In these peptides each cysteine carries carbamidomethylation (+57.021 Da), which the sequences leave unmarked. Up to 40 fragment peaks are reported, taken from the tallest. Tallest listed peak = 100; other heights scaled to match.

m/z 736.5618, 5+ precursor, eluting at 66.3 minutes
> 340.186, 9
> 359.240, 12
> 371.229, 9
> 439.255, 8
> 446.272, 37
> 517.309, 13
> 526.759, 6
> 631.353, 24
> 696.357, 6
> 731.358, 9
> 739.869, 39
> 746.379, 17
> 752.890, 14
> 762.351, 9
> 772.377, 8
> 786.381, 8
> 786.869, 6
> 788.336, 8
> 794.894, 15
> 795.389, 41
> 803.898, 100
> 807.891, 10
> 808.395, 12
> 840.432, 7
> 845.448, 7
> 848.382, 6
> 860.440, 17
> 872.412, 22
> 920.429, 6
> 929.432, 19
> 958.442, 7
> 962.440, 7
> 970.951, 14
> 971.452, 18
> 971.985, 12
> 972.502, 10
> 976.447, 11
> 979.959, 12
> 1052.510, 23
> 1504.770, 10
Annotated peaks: y3 359.24; y4 446.27; y5 517.31; y6 631.35; y7 746.38; y8 845.45; y12^2 696.36; y13^2 739.87; y14^2 803.90; y15^2 860.44; b3 371.23; b12^2 772.38; b13^2 807.89; b14^2 872.41; b15^2 929.43; b16^2 979.96; y13-NH3^2 731.36; y14-H2O^2 794.89; y14-NH3^2 795.39; b15-H2O^2 920.43; b16-H2O^2 970.95; b16-NH3^2 971.45; b13^2 iso1 808.40
Interpretation: EKLQEEMLQREEAENTLQSFRQDVDNASLAR as its M+1 isotope
Confidence in the match: very likely
Share of listed intensity explained: 74% | Bond coverage: 15 of 30 | Protein match: Vimentin (VIM, P08670) | Position in protein: 187-217

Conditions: Species sampled: Homo sapiens. The sample: clinical group: rheumatoid arthritis; material: CD8+ T cells; method: LC-MS/MS Q Exactive. The protease used was trypsin. Which fragmentation method? HCD.